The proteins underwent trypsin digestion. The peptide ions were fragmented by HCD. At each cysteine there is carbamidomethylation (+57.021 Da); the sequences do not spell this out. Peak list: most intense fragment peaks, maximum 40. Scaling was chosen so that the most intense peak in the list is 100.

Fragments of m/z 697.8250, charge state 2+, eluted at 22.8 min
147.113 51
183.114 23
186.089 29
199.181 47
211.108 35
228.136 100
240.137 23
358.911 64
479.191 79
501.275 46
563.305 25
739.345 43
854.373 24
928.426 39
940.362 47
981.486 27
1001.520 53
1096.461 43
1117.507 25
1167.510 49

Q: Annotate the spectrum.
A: 147.113: y1, 479.191: y4, 739.345: y6, 854.373: y7, 1096.461: y9, 1167.510: y10, 228.136: b2, 211.108: b2-NH3, 186.089: internal-NA

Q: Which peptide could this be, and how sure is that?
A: INANQDFICGDK (99%)

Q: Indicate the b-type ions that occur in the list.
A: b2.

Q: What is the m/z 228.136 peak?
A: That's b2 at m/z 228.136, in other words the first 2 residues (IN), charge 1+.